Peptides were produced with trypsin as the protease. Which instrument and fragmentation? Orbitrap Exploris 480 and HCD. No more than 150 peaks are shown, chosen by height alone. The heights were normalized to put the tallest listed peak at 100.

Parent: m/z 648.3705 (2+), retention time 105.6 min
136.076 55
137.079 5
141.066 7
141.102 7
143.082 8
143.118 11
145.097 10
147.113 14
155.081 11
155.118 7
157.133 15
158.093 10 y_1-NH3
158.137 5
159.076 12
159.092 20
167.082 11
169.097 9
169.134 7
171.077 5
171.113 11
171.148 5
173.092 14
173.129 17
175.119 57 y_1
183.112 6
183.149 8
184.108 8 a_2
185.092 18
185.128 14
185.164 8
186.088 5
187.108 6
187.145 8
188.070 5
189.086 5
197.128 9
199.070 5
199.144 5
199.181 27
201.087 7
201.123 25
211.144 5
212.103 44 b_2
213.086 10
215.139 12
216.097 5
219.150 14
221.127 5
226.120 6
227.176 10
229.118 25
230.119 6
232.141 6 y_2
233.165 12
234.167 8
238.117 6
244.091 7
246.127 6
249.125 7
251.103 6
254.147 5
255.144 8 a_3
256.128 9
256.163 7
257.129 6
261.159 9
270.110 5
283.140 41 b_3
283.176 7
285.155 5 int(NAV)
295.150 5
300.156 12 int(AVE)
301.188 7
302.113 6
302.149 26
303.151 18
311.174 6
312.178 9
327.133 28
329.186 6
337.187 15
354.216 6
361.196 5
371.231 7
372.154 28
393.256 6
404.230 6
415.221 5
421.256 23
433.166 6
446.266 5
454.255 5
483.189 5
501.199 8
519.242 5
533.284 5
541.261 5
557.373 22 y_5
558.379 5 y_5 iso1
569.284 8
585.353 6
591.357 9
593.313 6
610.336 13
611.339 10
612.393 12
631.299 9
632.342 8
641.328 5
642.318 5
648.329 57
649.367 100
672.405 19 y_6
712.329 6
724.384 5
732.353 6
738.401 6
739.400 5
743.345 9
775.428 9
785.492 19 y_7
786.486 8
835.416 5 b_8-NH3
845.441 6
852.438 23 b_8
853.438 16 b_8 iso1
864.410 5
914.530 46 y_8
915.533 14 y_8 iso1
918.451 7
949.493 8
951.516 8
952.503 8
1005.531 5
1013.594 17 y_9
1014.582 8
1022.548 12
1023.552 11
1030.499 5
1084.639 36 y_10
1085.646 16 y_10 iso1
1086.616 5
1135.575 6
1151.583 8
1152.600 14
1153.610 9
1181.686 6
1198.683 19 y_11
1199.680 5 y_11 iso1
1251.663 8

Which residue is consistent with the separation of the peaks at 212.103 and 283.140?
The spacing of 71.037 matches alanine (A), whose residue mass is 71.037.

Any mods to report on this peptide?
None.

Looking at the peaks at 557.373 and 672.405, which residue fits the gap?
Taking the difference yields 115.032, in agreement with aspartate (D), residue mass 115.027.

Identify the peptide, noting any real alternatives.
PNAVELDLLVGR
Confidence: very strong, 99%

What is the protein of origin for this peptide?
Heavy metal cation tricomponent efflux membrane fusion protein NimB (CzcB-like) (nimB, Q1LBD5), residues 216 to 227.